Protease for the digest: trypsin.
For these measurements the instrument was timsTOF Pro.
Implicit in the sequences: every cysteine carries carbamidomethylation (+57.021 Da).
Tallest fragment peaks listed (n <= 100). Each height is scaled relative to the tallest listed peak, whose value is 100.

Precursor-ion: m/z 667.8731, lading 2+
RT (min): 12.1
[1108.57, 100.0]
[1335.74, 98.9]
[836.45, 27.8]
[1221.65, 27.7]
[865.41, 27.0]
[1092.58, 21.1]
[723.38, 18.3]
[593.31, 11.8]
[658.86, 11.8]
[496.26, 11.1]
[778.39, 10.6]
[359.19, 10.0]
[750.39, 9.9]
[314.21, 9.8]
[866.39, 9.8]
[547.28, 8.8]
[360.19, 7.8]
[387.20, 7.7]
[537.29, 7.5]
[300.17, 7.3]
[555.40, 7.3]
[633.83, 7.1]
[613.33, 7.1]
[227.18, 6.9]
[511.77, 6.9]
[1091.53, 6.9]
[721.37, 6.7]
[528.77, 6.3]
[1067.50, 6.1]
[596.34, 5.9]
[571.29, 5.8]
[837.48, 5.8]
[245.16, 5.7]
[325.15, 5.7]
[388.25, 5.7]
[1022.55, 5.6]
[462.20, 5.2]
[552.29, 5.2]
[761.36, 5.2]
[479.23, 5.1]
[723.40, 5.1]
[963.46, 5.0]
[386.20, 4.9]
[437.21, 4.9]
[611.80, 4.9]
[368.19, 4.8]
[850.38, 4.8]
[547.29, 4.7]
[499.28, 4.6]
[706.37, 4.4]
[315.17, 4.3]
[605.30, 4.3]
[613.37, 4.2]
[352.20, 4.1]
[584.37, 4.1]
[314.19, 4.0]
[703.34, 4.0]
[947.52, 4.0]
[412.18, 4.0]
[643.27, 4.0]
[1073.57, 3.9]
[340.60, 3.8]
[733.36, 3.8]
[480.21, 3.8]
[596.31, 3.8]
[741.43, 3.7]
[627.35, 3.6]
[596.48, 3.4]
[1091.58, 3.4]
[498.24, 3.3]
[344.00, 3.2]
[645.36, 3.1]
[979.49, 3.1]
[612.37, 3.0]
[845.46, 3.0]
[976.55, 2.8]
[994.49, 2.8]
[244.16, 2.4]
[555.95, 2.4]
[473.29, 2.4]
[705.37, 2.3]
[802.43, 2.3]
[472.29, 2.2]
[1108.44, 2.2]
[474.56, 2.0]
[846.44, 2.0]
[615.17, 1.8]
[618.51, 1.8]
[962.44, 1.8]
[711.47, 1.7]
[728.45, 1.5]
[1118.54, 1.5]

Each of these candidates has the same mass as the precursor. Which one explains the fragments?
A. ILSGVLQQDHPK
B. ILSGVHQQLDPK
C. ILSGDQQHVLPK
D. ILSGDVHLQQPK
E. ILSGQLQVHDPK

Answer: E
b and y ions matched: 7 for A, 8 for B, 6 for C, 7 for D and 13 for E.

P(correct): 0.99
Explained peaks: [(227.18, "b2"), (244.16, "y2"), (314.21, "b3"), (359.19, "y3"), (386.20, "int LSGQ"), (496.26, "y4"), (499.28, "b5"), (537.29, "b10-H2O++"), (584.37, "a6"), (612.37, "b6"), (658.86, "parent-H2O++"), (705.37, "y6-H2O"), (723.38, "y6"), (723.40, "b7-NH3"), (836.45, "y7"), (976.55, "b9"), (1073.57, "b10-H2O"), (1091.53, "y10-NH3"), (1091.58, "b10"), (1108.57, "y10"), (1221.65, "y11")]